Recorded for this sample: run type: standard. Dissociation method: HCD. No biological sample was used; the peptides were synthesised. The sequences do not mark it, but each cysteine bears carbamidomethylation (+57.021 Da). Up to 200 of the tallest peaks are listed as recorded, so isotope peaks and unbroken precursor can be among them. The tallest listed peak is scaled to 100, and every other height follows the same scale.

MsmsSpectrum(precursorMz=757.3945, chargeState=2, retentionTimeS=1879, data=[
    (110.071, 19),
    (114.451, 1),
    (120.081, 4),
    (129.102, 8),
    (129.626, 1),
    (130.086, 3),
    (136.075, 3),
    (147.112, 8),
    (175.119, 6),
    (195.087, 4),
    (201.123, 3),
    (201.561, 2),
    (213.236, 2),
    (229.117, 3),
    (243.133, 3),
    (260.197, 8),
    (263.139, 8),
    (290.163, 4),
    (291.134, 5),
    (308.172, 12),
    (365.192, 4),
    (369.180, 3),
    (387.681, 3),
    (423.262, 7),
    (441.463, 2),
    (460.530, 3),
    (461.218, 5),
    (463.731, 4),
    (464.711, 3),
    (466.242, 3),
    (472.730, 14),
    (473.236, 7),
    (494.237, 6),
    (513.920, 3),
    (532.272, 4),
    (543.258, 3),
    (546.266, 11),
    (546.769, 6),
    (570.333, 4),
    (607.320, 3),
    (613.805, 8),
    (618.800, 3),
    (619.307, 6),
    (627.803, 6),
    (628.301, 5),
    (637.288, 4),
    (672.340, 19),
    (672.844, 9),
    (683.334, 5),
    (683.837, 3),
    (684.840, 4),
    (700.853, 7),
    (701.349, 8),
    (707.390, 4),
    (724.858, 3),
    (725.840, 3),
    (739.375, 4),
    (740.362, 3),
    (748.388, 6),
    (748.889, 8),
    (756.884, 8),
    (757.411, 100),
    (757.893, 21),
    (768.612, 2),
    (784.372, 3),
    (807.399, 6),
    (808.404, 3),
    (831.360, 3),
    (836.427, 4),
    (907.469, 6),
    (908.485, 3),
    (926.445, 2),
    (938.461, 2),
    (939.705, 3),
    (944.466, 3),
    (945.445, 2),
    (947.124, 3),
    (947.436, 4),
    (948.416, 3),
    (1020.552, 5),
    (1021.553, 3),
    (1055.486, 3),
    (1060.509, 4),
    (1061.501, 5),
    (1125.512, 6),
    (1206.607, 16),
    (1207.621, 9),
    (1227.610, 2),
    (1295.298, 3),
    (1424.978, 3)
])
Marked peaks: 147.112 -> y1 +K; 260.197 -> y2 +L; 423.262 -> y3 +Y; 570.333 -> y4 +F; 707.390 -> y5 +H; 836.427 -> y6 +E; 907.469 -> y7 +A; 1020.552 -> y8 +L; 1206.607 -> y10 +GE; 672.340 -> y11^2 +H; 700.853 -> y12^2 +G; 308.172 -> b3 +LGH; 365.192 -> b4 +G; 494.237 -> b5 +E; 607.320 -> b6 +L; 807.399 -> b8 +AE; 944.466 -> b9 +H; 472.730 -> b9^2; 546.266 -> b10^2 +F; 627.803 -> b11^2 +Y; 129.102 -> y1-18; 130.086 -> y1-17; 290.163 -> b3-18; 926.445 -> b9-18; 463.731 -> b9-18^2; 618.800 -> b11-18^2; 466.242 -> a5; 748.388 -> precursor-18^2; 748.889 -> precursor-17^2; 195.087 -> internal GH; 243.133 -> internal EL; 110.071 -> imm H; 120.081 -> imm F; 136.075 -> imm Y; 473.236 -> b9^2 iso1; 546.769 -> b10^2 iso1; 628.301 -> b11^2 iso1; 672.844 -> y11^2 iso1; 701.349 -> y12^2 iso1; 808.404 -> b8 iso1; 1021.553 -> y8 iso1
Match: LGHGELAEHFYLK
How sure: near certain
Modifications: none; Precursor mass error: +1.3 ppm; Explained intensity: 48%; Bonds covered: 12 of 12; Measured neutral mass: 1512.774 Da